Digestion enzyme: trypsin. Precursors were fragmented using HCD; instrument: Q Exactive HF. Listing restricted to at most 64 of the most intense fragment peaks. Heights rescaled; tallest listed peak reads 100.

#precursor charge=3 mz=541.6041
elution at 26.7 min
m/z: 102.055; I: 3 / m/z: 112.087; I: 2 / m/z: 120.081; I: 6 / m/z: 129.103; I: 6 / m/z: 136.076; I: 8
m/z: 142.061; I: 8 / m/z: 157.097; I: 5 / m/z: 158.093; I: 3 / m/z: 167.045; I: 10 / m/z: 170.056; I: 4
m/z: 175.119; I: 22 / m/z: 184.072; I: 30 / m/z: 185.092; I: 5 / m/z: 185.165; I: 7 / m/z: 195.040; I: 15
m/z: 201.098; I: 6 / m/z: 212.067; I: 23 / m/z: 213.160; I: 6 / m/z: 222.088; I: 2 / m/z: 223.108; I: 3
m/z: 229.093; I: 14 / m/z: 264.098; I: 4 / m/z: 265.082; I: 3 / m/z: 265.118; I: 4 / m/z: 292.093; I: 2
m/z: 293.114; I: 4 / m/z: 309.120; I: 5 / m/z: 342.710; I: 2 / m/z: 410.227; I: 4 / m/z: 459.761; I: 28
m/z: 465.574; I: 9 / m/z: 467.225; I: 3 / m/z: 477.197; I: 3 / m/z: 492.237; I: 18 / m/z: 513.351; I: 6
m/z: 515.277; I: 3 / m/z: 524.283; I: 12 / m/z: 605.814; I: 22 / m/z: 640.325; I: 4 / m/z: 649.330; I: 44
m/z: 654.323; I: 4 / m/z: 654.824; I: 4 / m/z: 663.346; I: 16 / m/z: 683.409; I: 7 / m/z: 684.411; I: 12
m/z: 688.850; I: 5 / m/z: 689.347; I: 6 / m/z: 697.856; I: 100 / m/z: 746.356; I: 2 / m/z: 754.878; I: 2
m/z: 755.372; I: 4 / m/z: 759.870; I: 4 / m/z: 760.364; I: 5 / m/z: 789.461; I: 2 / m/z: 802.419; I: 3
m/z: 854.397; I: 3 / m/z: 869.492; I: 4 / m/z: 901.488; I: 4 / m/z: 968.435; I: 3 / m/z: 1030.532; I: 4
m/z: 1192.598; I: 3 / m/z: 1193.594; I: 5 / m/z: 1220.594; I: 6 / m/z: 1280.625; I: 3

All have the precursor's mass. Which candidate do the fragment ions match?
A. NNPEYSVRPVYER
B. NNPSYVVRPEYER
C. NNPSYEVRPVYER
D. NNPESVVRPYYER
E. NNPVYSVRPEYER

Option C.

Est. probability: 99%
Peak identities:
175.119	y1+
467.225	y3+
663.346	y5+
410.227	y6++
459.761	y7++
524.283	y8++
605.814	y9++
649.330	y10++
697.856	y11++
465.574	y11+++
754.878	y12++
229.093	b2+
158.093	y1-NH3+
802.419	y6-NH3+
901.488	y7-NH3+
1030.532	y8-NH3+
515.277	y8-H2O++
1193.594	y9-NH3+
1280.625	y10-NH3+
640.325	y10-H2O++
688.850	y11-H2O++
689.347	y11-NH3++
212.067	b2-NH3+
309.120	b3-NH3+
201.098	a2+
157.097	internal-PS-CO
185.092	internal-PS
265.118	internal-YE-CO
293.114	internal-YE
477.197	internal-PSYE
102.055	E immonium
112.087	R-NH3 immonium
136.076	Y immonium
755.372	y12++ iso1